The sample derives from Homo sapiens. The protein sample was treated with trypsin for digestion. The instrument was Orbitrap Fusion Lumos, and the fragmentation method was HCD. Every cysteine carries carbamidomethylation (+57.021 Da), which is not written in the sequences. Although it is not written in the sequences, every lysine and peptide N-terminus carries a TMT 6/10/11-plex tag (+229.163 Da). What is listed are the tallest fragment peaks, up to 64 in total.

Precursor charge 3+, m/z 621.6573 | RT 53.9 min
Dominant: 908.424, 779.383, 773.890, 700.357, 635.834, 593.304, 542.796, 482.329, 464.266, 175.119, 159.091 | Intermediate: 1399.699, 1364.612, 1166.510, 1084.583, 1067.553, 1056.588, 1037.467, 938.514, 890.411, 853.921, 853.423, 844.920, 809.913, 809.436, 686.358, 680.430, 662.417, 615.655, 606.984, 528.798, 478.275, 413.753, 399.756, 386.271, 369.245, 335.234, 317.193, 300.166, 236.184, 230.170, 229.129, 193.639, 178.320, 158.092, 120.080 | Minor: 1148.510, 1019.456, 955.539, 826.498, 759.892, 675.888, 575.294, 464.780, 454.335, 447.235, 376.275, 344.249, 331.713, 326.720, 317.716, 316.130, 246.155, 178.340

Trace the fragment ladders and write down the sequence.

The neutral mass calculated from the precursor m/z 621.6573 and charge 3+ is 1861.950 Da.

Start at 19.018 (water plus a proton) and follow the y series from the C-terminus:
y1 175.119: +156.101 = R
y2 246.155: +71.036 = A
y3 317.193: +71.038 = A
y4 464.266: +147.073 = F
y5 593.304: +129.038 = E
y6 779.383: +186.079 = W
y7 908.424: +129.041 = E
y8 1037.467: +129.043 = E
y9 1166.510: +129.043 = E
y11 1364.612: +198.102 = maybe P + T; order not shown
The whole peptide (MH+) lies 498.35 above the last y ion, matching maybe L/I + R, after taking off the terminal +229.16; order not shown

The b series is read from the N-terminus and starts from a proton (1.007):
b1 386.271: +385.264 = R with the terminal +229.16
b 826.498: +440.227 = a gap of unknown composition
b 955.539: +129.041 = E
b 1084.583: +129.044 = E
b 1399.699: +315.116 = maybe E + W; order not shown

Given the precursor mass, the b ion at 386.271 and the y ion at 1364.612 break bonds that are 113.08 apart: L/I

Putting the steps together: RL(198.102 Da)EEEWEFAAR. This is not a full sequence. Leu and Ile weigh the same, so both are written L.

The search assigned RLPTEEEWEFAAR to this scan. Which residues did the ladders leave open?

198.102 = PT (calculated 198.100)
Total: 1861.953 Da calculated, 1861.950 Da from the precursor.

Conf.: firm
Peak labels: {"700.357": "b9++", "464.266": "y4+", "542.796": "b7++", "779.383": "y6+", "593.304": "y5+", "175.119": "y1+", "159.091": "Imm-W", "482.329": "b2-NH3+", "773.890": "b10++", "635.834": "b8++", "908.424": "y7+", "478.275": "b6++", "413.753": "b5++", "615.655": "precursor-H2O+++", "120.080": "Imm-F", "1037.467": "y8+", "1084.583": "b7+", "193.639": "b1++", "317.193": "y3+", "158.092": "y1-NH3+", "680.430": "b4-NH3+", "1067.553": "b7-NH3+", "1166.510": "y9+", "844.920": "b12++", "938.514": "b6-NH3+", "1056.588": "a7+", "230.170": "intact tag", "1364.612": "y11+", "229.129": "y2-NH3+", "386.271": "b1+", "1399.699": "b9+", "300.166": "y3-NH3+", "890.411": "y7-H2O+", "955.539": "b6+", "575.294": "y5-H2O+", "246.155": "y2+", "316.130": "int. EW", "447.235": "y4-NH3+", "1019.456": "y8-H2O+", "826.498": "b5+", "1148.510": "y9-H2O+"}